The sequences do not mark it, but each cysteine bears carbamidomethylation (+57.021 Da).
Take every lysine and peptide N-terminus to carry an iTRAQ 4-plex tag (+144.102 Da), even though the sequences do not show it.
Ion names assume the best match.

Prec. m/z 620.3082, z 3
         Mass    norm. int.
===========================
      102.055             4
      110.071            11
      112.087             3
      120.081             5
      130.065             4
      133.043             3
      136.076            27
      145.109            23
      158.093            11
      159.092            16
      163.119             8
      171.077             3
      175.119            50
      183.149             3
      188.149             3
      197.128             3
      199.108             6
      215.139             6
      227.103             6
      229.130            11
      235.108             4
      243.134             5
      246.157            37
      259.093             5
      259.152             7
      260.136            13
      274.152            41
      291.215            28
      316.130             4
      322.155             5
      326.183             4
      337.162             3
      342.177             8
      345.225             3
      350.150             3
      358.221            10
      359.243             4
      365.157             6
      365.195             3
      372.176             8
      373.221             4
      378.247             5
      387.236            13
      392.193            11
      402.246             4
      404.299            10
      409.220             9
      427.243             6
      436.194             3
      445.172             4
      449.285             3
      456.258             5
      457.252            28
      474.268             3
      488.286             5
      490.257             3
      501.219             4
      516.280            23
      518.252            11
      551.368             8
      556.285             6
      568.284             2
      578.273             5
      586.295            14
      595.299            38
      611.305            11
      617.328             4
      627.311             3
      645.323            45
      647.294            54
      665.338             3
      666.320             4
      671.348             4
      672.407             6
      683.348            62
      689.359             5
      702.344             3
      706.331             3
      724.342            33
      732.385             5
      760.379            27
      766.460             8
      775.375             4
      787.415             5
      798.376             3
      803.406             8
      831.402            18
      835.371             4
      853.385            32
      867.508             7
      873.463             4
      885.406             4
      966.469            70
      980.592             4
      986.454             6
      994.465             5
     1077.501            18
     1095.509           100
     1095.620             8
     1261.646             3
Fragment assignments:
102.055: E immonium
112.087: R-NH3 immonium
133.043: C(cam) immonium
145.109: cleaved tag
158.093: y1-NH3
175.119: y1
229.130: y5++
246.157: y2
259.152: b1
326.183: y3-NH3
342.177: y7++
358.221: b2
457.252: y5
490.257: a3
518.252: b3
568.284: y6-H2O
586.295: y6
647.294: b4
665.338: y7-H2O
666.320: y7-NH3
683.348: y7
732.385: a5
760.379: b5
798.376: y8
873.463: b6
885.406: y9
986.454: y10
Sequence: NVCEILTSDPEGGPAR 99%
Calculated mass: 1857.9013 Da
Precursor mass error: +0.8 ppm
Bonds covered: 13 of 15
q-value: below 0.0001
Protein's organism: Mus musculus
Measured neutral mass: 1857.903 Da

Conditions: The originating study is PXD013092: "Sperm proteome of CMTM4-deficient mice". This sample is of Mus musculus origin. The sample: material: sperm; itraq mix: Cmtm4 knockout and wild type. The proteins were cleaved with trypsin. MS used: Q Exactive.